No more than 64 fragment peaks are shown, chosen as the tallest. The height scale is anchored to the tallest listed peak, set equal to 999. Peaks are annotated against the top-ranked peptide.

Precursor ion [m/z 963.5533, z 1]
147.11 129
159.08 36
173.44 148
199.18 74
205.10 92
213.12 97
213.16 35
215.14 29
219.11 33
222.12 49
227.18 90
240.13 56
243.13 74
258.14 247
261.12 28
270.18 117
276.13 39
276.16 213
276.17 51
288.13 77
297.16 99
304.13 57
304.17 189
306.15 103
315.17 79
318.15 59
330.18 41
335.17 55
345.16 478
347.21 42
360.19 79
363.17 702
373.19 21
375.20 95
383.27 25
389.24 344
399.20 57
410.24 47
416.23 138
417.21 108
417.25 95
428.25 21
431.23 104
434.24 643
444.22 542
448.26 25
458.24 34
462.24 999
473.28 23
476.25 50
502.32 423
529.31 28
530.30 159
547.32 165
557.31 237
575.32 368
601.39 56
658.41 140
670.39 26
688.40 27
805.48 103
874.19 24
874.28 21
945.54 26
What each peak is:
y1: 147.11
y2: 276.16
y3: 389.24
y4: 502.32
y5: 601.39
y6: 658.41
y7: 805.48
b2: 159.08
b3: 306.15
b4: 363.17
b5: 462.24
b6: 575.32
b7: 688.40
y2-H2O: 258.14
b4-H2O: 345.16
b5-H2O: 444.22
b6-H2O: 557.31
b7-H2O: 670.39
a4: 335.17
a5: 434.24
a6: 547.32
parent-H2O: 945.54
int. II-CO: 199.18
int. FG: 205.10
int. VI: 213.16
int. IE-CO: 215.14
int. AF: 219.11
int. II: 227.18
int. IE: 243.13
int. GVI: 270.18
int. AFG: 276.13
int. FGV: 304.17
int. AFGV: 375.20
int. GVII: 383.27
int. FGVI: 417.25
Peptide call: SAFGVIIEK (near certain, 99%)
Modifications: none
Formula: C45H74N10O13
Calculated monoisotopic mass: 962.5437 Da
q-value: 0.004
Residues the ladder does not order: S1-A2

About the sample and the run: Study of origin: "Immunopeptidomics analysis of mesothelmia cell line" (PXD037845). The biological source of the sample is Homo sapiens. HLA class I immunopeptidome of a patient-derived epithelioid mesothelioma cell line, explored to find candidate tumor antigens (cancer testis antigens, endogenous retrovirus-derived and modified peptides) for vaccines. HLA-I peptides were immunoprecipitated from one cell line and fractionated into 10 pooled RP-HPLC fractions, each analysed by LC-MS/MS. Was there a digestion step? No, the peptides were measured without protease treatment. Run on Orbitrap Fusion.